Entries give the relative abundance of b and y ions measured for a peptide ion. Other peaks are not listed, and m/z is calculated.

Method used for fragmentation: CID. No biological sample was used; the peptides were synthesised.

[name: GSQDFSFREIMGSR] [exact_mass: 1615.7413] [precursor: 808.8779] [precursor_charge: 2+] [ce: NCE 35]
M/Z,Relative intensity,annotation
262.151,1,y_2
273.119,1,b_3
319.172,3,y_3
388.146,1,b_4
424.724,1,y_7²⁺
450.213,6,y_4
463.212,1,b_8²⁺
498.258,2,y_8²⁺
535.215,2,b_5
541.774,4,y_9²⁺
563.297,10,y_5
584.275,2,b_10²⁺
615.308,100,y_10²⁺
622.247,1,b_6
672.822,3,y_11²⁺
678.306,3,b_12²⁺
692.340,9,y_6
721.822,2,b_13²⁺
736.851,4,y_12²⁺
780.367,8,y_13²⁺
848.441,1,y_7
925.416,3,b_8
995.509,1,y_8
1054.459,8,b_9
1082.541,1,y_9
1167.543,4,b_10
1229.609,1,y_10
1298.583,5,b_11
1344.636,1,y_11
1355.605,2,b_12
1442.637,5,b_13

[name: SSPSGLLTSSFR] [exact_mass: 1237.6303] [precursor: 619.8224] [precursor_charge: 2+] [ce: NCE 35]
M/Z,Relative intensity,annotation
175.071,1,b_2
175.119,1,y_1
272.124,1,b_3
322.187,1,y_2
359.156,1,b_4
409.219,3,y_3
412.237,1,y_7²⁺
416.178,1,b_5
440.748,1,y_8²⁺
484.264,1,y_9²⁺
496.251,5,y_4
529.262,2,b_6
532.790,100,y_10²⁺
576.306,1,y_11²⁺
597.299,10,y_5
642.346,2,b_7
710.383,9,y_6
743.393,2,b_8
823.467,2,y_7
830.425,1,b_9
880.489,3,y_8
917.457,1,b_10
967.521,1,y_9
1064.526,3,b_11
1064.573,3,y_10
1151.605,1,y_11

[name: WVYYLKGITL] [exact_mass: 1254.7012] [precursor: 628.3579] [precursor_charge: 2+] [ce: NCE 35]
M/Z,Relative intensity,annotation
233.150,12,y_2
266.179,1,y_5²⁺
286.155,25,b_2
346.234,1,y_3
403.255,1,y_4
404.252,3,y_7²⁺
427.234,1,b_6²⁺
449.218,9,b_3
455.745,1,b_7²⁺
485.784,1,y_8²⁺
512.287,1,b_8²⁺
531.350,10,y_5
535.318,1,y_9²⁺
562.811,7,b_9²⁺
612.282,4,b_4
644.434,12,y_6
725.366,9,b_5
807.497,20,y_7
853.461,3,b_6
910.482,1,b_7
970.561,100,y_8
1023.566,28,b_8
1069.629,2,y_9
1124.614,5,b_9

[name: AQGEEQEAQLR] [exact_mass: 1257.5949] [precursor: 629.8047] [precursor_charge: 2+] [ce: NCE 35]
M/Z,Relative intensity,annotation
200.103,14,b_2
257.124,3,b_3
288.203,19,y_2
308.674,1,y_5²⁺
386.167,8,b_4
416.262,27,y_3
437.225,1,y_7²⁺
487.299,39,y_4
501.746,1,y_8²⁺
515.210,7,b_5
530.257,7,y_9²⁺
594.286,12,y_10²⁺
616.341,33,y_5
643.268,4,b_6
744.400,33,y_6
772.311,14,b_7
843.348,11,b_8
873.442,39,y_7
971.406,11,b_9
1002.485,9,y_8
1059.506,100,y_9
1084.491,11,b_10

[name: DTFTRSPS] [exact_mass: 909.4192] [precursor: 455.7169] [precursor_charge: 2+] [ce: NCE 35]
M/Z,Relative intensity,annotation
203.103,34,y_2
217.082,43,b_2
274.145,1,y_5²⁺
290.135,16,y_3
347.680,82,y_6²⁺
354.669,1,b_6²⁺
364.150,11,b_3
398.203,3,y_7²⁺
403.196,19,b_7²⁺
465.198,7,b_4
547.283,65,y_5
621.299,18,b_5
694.352,100,y_6
708.331,49,b_6
805.384,1,b_7

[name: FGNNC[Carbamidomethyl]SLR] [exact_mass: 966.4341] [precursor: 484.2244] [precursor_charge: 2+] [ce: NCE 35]
M/Z,Relative intensity,annotation
175.119,42,y_1
205.097,37,b_2
268.136,1,y_4²⁺
288.203,35,y_2
319.140,24,b_3
325.158,6,y_5²⁺
375.235,92,y_3
382.179,79,y_6²⁺
410.690,23,y_7²⁺
433.183,38,b_4
535.266,100,y_4
593.214,12,b_5
649.309,92,y_5
680.246,3,b_6
763.352,90,y_6
793.330,8,b_7
820.373,86,y_7

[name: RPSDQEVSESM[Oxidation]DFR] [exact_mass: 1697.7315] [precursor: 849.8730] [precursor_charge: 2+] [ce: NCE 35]
M/Z,Relative intensity,annotation
254.161,6,b_2
322.187,100,y_2
341.193,1,b_3
437.214,2,y_3
444.182,1,y_7²⁺
450.215,4,b_8²⁺
456.220,45,b_4
558.237,1,y_9²⁺
558.252,1,b_10²⁺
584.250,3,y_4
584.279,3,b_5
622.267,1,y_10²⁺
671.282,14,y_5
679.780,1,y_11²⁺
689.283,1,b_12²⁺
713.321,12,b_6
723.296,1,y_12²⁺
800.324,11,y_6
812.390,11,b_7
887.356,1,y_7
899.422,2,b_8
986.425,6,y_8
1028.464,26,b_9
1115.467,2,y_9
1115.496,2,b_10
1243.526,34,y_10
1262.532,1,b_11
1358.553,3,y_11
1377.559,93,b_12
1445.585,9,y_12
1524.627,3,b_13
1542.638,5,y_13

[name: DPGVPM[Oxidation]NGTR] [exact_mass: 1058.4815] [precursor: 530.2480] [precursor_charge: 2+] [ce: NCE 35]
M/Z,Relative intensity,annotation
175.119,1,y_1
213.087,5,b_2
270.108,16,b_3
276.167,1,y_2
297.637,1,y_5²⁺
333.188,1,y_3
346.163,7,y_6²⁺
369.177,34,b_4
395.697,1,y_7²⁺
424.208,1,y_8²⁺
447.231,1,y_4
466.230,1,b_5
472.735,6,y_9²⁺
594.266,1,y_5
613.265,1,b_6
691.319,100,y_6
727.308,1,b_7
784.329,1,b_8
790.388,1,y_7
847.409,2,y_8
885.377,1,b_9